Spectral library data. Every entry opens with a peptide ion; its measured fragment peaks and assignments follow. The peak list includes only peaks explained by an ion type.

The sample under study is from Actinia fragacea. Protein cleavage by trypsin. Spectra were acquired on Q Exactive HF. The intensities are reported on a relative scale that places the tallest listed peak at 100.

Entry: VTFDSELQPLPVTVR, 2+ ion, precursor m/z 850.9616
1. 101.071:5 immonium Q
2. 102.055:3 immonium E
3. 120.080:25 immonium F
4. 173.128:7 a2
5. 175.118:7 y1
6. 183.112:5 b2-H2O
7. 201.122:9 b2
8. 215.138:4 int. EL-CO
9. 217.081:6 int. SE
10. 242.149:5 int. LQ
11. 243.133:3 int. EL
12. 263.102:4 int. FD
13. 364.147:6 int. TFD
14. 375.233:8 y3
15. 445.189:6 int. DSEL
16. 451.181:9 int. TFDS
17. 463.217:4 b4
18. 468.244:4 int. ELQP
19. 571.353:23 y5
20. 661.277:4 b6-H2O
21. 679.287:4 b6
22. 781.489:100 y7
23. 892.520:6 y8-NH3
24. 909.545:30 y8
25. 1022.632:22 y9
26. 1151.664:6 y10
27. 1238.703:11 y11
28. 1353.733:11 y12
29. 1500.790:5 y13
Confidence: very high, 99%

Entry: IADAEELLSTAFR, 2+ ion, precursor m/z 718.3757
1. 157.133:49 a2
2. 175.118:17 y1
3. 185.128:34 b2
4. 187.071:12 int. AD
5. 201.086:18 int. AE
6. 258.107:10 int. ADA
7. 259.091:9 int. EE
8. 300.153:64 b3
9. 316.112:18 int. DAE
10. 330.128:10 int. AEE
11. 387.150:13 int. ADAE
12. 393.222:13 y3
13. 494.270:19 y4
14. 581.300:86 y5
15. 601.277:10 a6
16. 629.271:17 b6
17. 694.385:95 y6
18. 742.359:12 b7
19. 807.465:80 y7
20. 936.510:100 y8
21. 1065.554:83 y9
22. 1136.593:46 y10
23. 1251.614:90 y11
24. 1322.663:46 y12
Confidence: very high, 99%

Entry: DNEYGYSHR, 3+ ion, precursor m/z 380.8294
1. 102.055:5 immonium E
2. 110.071:16 immonium H
3. 112.087:3 immonium R-NH3
4. 136.075:100 immonium Y
5. 156.592:3 y2 2+
6. 158.092:4 y1-NH3
7. 175.118:29 y1
8. 193.096:40 int. YG-CO
9. 200.108:8 y3 2+
10. 202.083:5 a2
11. 212.065:4 b2-H2O
12. 213.050:9 b2-NH3
13. 221.091:9 int. YG
14. 225.097:5 int. SH
15. 230.076:11 b2
16. 281.639:10 y4 2+
17. 295.150:3 y2-NH3
18. 301.145:7 y5-H2O 2+
19. 310.149:50 y5 2+
20. 312.176:17 y2
21. 342.092:3 b3-NH3
22. 383.167:3 y6-NH3 2+
23. 391.681:8 y6 2+
24. 399.208:68 y3
25. 447.196:7 y7-H2O 2+
26. 562.271:14 y4
27. 602.268:3 y5-NH3
28. 619.291:47 y5
29. 782.350:4 y6
Confidence: very high, 99%

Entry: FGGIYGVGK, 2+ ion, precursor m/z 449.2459
1. 120.080:100 immonium F
2. 129.102:26 y1-H2O
3. 130.086:8 y1-NH3
4. 136.075:39 immonium Y
5. 143.117:11 int. GI-CO
6. 147.112:13 y1
7. 171.112:5 int. GI
8. 177.102:7 a2
9. 204.133:11 y2
10. 205.096:10 b2
11. 228.133:4 int. GGI
12. 262.118:8 b3
13. 303.202:5 y3
14. 360.222:9 y4
15. 523.285:12 y5
16. 693.388:8 y7
17. 750.410:19 y8
Confidence: very high, 99%